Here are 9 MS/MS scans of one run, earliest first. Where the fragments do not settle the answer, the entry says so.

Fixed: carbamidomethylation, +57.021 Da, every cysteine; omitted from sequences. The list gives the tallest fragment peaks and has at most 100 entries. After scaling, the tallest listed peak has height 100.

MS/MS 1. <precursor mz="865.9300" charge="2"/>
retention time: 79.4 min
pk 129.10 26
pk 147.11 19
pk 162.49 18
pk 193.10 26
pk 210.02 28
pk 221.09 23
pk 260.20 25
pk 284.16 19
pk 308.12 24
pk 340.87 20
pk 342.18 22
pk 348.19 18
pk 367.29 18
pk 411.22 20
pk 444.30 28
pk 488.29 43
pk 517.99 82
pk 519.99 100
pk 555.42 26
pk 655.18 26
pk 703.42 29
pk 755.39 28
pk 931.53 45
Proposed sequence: GYSSQEFIDKSPMLK with an M+1 precursor (confidence 99%)
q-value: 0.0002
Protein match: Alpha-1,4 glucan phosphorylase (pygl-1, Q9N5U1)
Species: Caenorhabditis elegans
Ions assigned:
mz,ion
129.10,y1-H2O
147.11,y1
193.10,a2
221.09,b2
260.20,y2
308.12,b3
342.18,internal PML
488.29,y4
703.42,y6
755.39,y13^2
931.53,y8

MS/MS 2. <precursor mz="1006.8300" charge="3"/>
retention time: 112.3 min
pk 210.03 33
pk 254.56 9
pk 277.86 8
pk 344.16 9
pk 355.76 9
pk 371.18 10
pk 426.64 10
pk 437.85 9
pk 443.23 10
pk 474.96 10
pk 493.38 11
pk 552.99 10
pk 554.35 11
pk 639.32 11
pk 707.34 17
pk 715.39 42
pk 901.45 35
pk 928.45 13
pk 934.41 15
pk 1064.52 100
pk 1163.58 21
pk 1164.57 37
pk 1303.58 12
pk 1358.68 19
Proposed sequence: VLKEHEEITSMDVTNQVYADSPWAVR with an M+1 precursor (confidence 40%); VLKEHEEITSMDVTN[Deamidated]QVYADSPWAVR (confidence 15%); VLKEHEEITSMDVTNQ[Deamidated]VYADSPWAVR (confidence 5%)
The 1 Da shift has two readings: isotope or deamidation.
Ions assigned (best match):
mz,ion
443.23,internal VTNQ
715.39,y6
901.45,y8
1064.52,y9
1163.58,y10

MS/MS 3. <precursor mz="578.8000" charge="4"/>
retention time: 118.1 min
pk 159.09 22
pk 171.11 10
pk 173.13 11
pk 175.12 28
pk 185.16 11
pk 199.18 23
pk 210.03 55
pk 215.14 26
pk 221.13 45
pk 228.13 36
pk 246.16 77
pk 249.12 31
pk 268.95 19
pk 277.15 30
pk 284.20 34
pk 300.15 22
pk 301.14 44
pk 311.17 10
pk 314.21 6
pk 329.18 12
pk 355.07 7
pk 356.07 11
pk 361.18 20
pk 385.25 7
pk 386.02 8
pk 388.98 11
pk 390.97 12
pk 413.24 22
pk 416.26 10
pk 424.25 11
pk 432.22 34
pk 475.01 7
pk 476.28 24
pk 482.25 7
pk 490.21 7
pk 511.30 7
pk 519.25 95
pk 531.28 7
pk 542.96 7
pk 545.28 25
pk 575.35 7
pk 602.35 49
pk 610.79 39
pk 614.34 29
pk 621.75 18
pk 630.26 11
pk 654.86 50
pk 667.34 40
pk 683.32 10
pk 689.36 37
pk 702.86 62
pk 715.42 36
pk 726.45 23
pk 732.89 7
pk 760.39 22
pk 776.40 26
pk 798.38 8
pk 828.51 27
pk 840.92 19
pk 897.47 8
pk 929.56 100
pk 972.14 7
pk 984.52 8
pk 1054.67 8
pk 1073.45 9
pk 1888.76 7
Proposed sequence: KIHMIDDHVMLAFAGLSADAR with an M+1 precursor (confidence 99%)
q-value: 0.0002
Protein match: Proteasome subunit alpha type-7 (pas-4, Q95005)
Species: Caenorhabditis elegans
Ions assigned:
mz,ion
175.12,y1
246.16,y2
329.18,internal AGLS
361.18,y3
432.22,y4
519.25,y5
545.28,b9^2
610.79,b10^2
667.34,b11^2
689.36,y7
702.86,b12^2
760.39,y8
776.40,b13^2

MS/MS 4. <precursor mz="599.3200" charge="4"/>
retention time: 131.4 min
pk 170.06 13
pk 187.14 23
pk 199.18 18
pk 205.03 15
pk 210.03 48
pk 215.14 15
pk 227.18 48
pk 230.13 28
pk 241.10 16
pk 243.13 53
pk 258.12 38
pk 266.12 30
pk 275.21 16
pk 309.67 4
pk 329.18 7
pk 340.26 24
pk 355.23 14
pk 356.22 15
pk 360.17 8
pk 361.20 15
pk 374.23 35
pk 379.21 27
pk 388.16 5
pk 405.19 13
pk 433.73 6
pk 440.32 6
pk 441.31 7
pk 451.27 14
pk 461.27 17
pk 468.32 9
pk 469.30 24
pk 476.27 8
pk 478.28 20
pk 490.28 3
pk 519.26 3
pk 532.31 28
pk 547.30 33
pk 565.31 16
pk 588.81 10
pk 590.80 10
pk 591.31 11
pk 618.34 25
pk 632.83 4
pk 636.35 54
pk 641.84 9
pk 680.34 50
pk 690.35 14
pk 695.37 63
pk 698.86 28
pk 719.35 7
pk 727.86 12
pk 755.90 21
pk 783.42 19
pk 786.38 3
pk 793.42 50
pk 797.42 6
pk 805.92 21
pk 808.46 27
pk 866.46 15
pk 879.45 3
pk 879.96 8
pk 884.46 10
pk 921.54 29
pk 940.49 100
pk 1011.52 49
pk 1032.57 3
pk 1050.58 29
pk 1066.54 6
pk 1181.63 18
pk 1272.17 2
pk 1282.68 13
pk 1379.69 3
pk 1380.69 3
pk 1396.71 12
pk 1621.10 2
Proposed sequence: HQLVSAFTLNTMELIYAGEKK with an M+1 precursor (confidence 99%)
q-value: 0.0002
Protein match: Vitellogenin-6 (vit-6, P18948)
Species: Caenorhabditis elegans
Ions assigned:
mz,ion
187.14,internal TL-CO
199.18,internal LI-CO
215.14,internal TL
227.18,internal LI
243.13,internal EL
266.12,b2
275.21,y2
309.67,b6-H2O^2
329.18,internal TLN
356.22,internal ELI
361.20,b3-H2O
379.21,b3
433.73,b8-H2O^2
461.27,y4
478.28,b4
490.28,b9-H2O^2
532.31,y5
547.30,b5-H2O
565.31,b5
618.34,b6-H2O
632.83,y11-H2O^2
636.35,b6
641.84,y11^2
690.35,y12-NH3^2
695.37,y6
698.86,y12^2
727.86,b13-H2O^2
783.42,b7
805.92,y14^2
808.46,y7
866.46,b8-H2O
879.45,y15^2
884.46,b8
921.54,y8
1032.57,y9-H2O
1050.58,y9
1181.63,y10
1282.68,y11
1379.69,y12-NH3
1380.69,y12-NH3 isotope
1396.71,y12

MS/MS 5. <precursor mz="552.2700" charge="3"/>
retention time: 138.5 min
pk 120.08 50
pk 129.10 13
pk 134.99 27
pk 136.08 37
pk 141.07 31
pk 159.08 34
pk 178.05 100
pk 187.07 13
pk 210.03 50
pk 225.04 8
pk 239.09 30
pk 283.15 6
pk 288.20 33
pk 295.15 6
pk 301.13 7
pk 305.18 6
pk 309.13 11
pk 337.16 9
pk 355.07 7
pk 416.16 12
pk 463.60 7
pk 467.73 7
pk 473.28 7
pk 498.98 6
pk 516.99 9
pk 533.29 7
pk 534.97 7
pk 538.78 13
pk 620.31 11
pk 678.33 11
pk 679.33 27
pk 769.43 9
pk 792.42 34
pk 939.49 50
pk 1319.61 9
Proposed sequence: GEIDYHFIFDEIR with an M+1 precursor (confidence 99%)
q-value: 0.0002
Protein match: Putative hydroxypyruvate isomerase (C05D11.5, Q11185)
Species: Caenorhabditis elegans
Ions assigned:
mz,ion
120.08,imm(F)
136.08,imm(Y)
159.08,a2
187.07,b2
288.20,y2
301.13,internal YH
416.16,internal DYH
538.78,y8^2
620.31,y9^2
679.33,y5
792.42,y6
939.49,y7

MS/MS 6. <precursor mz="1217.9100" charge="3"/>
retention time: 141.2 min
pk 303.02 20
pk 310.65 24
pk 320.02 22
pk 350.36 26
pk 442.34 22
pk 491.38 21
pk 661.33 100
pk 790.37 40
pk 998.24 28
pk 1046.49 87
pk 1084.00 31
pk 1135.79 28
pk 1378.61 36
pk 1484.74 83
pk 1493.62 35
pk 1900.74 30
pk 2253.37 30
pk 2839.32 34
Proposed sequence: TFNLKPQYLSEYPIWNYDGSSTGQAEGLNSDR with an M+1 precursor (confidence 60%)
Ions assigned:
mz,ion
661.33,y6
790.37,y7
1046.49,y10
1084.00,y20^2
1378.61,y14
1484.74,b12
1493.62,y15

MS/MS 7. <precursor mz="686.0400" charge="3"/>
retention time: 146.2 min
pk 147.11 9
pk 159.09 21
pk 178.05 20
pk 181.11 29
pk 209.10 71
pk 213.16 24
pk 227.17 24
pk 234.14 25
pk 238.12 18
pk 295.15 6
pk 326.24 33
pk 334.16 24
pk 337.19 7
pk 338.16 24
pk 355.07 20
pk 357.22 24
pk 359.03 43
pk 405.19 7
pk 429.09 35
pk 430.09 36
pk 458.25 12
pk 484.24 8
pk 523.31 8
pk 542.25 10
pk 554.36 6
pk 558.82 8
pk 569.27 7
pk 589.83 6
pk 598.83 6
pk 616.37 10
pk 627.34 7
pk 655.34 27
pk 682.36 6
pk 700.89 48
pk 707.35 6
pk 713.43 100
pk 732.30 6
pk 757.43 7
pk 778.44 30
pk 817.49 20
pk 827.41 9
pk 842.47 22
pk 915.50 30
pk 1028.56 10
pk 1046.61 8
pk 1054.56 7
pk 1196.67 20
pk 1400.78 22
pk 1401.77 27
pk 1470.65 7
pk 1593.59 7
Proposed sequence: HAFWIPAGFLHGFQVLSK with an M+1 precursor (confidence 90%)
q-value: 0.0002
Protein match: dTDP-4-dehydrorhamnose 3,5-epimerase (rml-3, Q17993)
Species: Caenorhabditis elegans
Ions assigned:
mz,ion
147.11,y1
159.09,imm(W)
181.11,a2
209.10,b2
234.14,y2
338.16,b3-H2O
405.19,internal AFW
458.25,y8^2
542.25,b4
627.34,a5
655.34,b5
700.89,y13^2
757.43,y14^2
778.44,y7
915.50,y8
1400.78,y13

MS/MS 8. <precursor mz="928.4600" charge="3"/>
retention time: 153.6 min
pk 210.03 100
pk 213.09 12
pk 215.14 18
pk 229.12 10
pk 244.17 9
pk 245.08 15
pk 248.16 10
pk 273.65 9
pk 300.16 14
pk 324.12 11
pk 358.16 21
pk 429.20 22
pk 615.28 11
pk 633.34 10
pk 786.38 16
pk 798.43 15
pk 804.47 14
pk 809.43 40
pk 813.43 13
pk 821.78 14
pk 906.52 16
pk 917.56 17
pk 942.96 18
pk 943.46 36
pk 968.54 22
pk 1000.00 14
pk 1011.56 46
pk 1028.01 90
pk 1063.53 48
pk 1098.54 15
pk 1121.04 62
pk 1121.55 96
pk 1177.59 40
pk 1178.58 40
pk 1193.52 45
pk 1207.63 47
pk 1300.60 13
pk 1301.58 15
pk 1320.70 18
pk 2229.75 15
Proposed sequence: ALDELDAGICEGLTYEDILQRYPK with an M+1 precursor (confidence 90%)
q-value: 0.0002
Protein match: 6-phosphofructo-2-kinase/fructose-2,6-bisphosphatase (pfkb-1.2, Q21122)
Species: Caenorhabditis elegans
Ions assigned:
mz,ion
244.17,y2
273.65,y4-NH3^2
300.16,b3
358.16,internal LDE
429.20,b4
798.43,y13^2
804.47,y6
917.56,y7
942.96,y15^2
943.46,y15^2 isotope
1028.01,y17^2
1063.53,y18^2
1121.04,y19^2
1177.59,y20^2

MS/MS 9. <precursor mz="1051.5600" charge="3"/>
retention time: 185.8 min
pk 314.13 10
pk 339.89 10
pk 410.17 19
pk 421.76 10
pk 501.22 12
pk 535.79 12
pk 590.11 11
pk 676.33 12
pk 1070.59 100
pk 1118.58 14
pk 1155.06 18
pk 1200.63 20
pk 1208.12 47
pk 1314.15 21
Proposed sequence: NIDTIVHFSALLSAVGETNVPLALQVNCR with an M+1 precursor (confidence 50%); NIDTIVHFSALLSAVGETN[Deamidated]VPLALQVNCR (confidence 5%)
The 1 Da shift has two readings: isotope or deamidation.
Ions assigned (best match):
mz,ion
535.79,y9^2
676.33,y5
1070.59,y9

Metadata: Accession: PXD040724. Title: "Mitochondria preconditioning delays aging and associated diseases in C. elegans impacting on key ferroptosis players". The biological source of the sample is Caenorhabditis elegans. About 4000 worms per sample lysed with a TissueLyser II, in-solution tryptic digestion, micro-SPE clean-up, LC-MS/MS on a Q Exactive. Sample details: material: whole worms; extract: tryptic digest of worm lysate. Peptides were produced with trypsin as the protease. The experiment used Q Exactive as its mass spectrometer.